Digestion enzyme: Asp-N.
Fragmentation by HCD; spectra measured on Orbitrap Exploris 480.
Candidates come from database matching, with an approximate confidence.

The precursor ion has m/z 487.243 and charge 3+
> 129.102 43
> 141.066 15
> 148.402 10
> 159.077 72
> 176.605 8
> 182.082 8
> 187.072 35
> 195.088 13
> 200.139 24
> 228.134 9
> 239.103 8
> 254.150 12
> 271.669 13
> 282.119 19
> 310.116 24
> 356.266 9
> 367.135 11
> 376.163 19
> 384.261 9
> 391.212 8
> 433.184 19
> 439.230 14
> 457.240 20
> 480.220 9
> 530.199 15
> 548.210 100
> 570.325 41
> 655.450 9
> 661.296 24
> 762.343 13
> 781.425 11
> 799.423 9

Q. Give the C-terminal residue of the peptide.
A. The residue is tyrosine (Y).

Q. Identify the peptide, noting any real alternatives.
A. DAAKAIQTLN[Deamidated]GHGY
Estimated confidence: 0.99

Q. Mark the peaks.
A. [(159.077, "a2"), (182.082, "y1"), (187.072, "b2"), (195.088, "int. GH"), (200.139, "int. AK"), (239.103, "y2"), (310.116, "int. N[Deamidated]GH"), (367.135, "int. N[Deamidated]GHG"), (376.163, "y3"), (384.261, "int. AKAI"), (391.212, "b8-H2O++"), (433.184, "y4"), (439.230, "b5-H2O"), (457.240, "b5"), (548.210, "y5"), (570.325, "b6"), (661.296, "y6"), (762.343, "y7"), (781.425, "b8-H2O")]

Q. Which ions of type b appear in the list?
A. b2, b5 and b6.

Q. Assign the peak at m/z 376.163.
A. The ion at m/z 376.163 is y3, corresponding to the last 3 residues (HGY), charge 1+.

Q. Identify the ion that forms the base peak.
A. Identity of m/z 548.210: y5 - the last 5 residues (NGHGY), charge 1+.